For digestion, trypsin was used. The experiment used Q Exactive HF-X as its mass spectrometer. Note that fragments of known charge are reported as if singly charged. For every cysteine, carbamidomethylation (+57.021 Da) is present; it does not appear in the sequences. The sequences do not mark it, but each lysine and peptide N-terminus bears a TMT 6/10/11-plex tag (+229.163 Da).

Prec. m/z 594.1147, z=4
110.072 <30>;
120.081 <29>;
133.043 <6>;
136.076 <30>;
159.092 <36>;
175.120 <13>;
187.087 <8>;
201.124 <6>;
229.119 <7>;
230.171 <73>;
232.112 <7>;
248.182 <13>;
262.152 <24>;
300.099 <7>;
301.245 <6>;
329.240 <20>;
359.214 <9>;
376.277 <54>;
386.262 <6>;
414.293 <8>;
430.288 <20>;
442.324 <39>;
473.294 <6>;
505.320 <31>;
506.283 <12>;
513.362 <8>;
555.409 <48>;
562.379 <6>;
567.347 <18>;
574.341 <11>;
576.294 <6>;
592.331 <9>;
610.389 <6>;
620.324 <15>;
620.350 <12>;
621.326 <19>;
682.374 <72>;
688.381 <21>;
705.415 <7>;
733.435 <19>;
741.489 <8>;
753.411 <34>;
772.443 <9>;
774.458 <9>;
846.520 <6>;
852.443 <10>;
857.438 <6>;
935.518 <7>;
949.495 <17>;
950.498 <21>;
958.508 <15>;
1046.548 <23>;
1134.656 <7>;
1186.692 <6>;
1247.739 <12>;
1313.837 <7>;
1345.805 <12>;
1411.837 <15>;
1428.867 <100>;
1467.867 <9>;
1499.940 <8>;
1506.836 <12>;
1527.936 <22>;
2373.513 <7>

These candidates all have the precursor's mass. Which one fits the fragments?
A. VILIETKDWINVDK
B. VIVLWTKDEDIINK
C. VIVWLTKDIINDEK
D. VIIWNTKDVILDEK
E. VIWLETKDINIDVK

VIIWNTKDVILDEK, listed as D. b and y ions matched: 4 for A, 3 for B, 5 for C, 13 for D and 4 for E.

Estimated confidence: confident, 99%
Peak annotations: 159.092: immonium W | 230.171: cleaved tag | 301.245: a1 | 329.240: b1 | 376.277: y1 | 442.324: b2 | 473.294: y6²⁺ | 505.320: y2 | 555.409: b3 | 574.341: TKD internal | 620.350: y3 | 688.381: NTKD internal | 733.435: y4 | 741.489: b4 | 846.520: y5 | 1313.837: b7 | 1411.837: b8-NH3 | 1428.867: b8 | 1499.940: a9 | 1527.936: b9